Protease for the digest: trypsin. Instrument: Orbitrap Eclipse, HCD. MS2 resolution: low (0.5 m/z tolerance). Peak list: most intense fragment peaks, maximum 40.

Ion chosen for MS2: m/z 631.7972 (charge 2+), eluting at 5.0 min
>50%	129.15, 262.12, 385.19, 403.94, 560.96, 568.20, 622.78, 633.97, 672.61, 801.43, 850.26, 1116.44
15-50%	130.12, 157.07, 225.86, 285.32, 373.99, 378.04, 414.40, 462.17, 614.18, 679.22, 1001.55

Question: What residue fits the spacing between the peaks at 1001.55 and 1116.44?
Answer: A difference of 114.89 is observed; it matches aspartate (D), residue mass 115.03.

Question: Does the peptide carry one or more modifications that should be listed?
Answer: The answer is no.

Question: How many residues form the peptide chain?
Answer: A total of 10 residues.

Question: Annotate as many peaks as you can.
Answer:
262.12	y2
462.17	y4
285.32	b2
414.40	b3
672.61	b5
801.43	b6
1001.55	b8
1116.44	b9
129.15	a1
622.78	prec-18(2+)

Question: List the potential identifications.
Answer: RKEEEEAEDK [0.99]

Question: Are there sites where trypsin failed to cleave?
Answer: Yes, 2; the enzyme did not cut after R1 and K2.

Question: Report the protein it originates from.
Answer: Calreticulin (CALR, P27797), residues 376 to 385.

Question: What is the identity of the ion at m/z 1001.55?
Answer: Peak m/z 1001.55 -> b8: the first 8 residues (RKEEEEAE), charge 1+.